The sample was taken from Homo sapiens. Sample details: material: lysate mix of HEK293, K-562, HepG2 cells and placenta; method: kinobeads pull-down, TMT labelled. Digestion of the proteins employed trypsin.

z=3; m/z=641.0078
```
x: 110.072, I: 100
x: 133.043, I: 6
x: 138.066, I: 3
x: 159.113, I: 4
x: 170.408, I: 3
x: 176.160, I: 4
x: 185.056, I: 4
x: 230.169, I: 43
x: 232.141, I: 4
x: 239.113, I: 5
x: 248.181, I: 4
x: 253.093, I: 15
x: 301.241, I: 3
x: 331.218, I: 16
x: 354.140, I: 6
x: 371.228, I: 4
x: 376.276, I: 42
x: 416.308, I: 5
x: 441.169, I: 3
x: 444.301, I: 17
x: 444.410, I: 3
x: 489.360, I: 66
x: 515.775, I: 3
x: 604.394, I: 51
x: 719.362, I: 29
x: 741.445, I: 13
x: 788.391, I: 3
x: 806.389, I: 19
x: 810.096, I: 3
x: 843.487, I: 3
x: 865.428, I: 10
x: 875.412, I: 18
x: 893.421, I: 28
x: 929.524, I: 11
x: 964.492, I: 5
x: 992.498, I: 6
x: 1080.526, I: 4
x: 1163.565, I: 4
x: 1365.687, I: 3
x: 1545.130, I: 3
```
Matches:
1. (tmt)-TIC(cam)DSSVSTHDLK(tmt), probability 99%
Modifications: a TMT 6/10/11-plex tag on the N-terminus, carbamidomethylation on C3 and a TMT 6/10/11-plex tag on K13; Chemical formula: C75[13C]8H139N19[15N]2O28S; Theoretical neutral mass: 1920.0028 Da; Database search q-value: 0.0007
Annotation:
110.072,Imm-H
133.043,Imm-C(cam)
230.169,tag ion
239.113,internal TH
253.093,internal HD
331.218,b1+
354.140,internal THD
371.228,y4++
376.276,y1+
416.308,a2+
444.301,b2+
489.360,y2+
604.394,y3+
719.362,b4+
741.445,y4+
788.391,b5-H2O+
806.389,b5+
865.428,a6+
875.412,b6-H2O+
893.421,b6+
929.524,y6+
964.492,a7+
992.498,b7+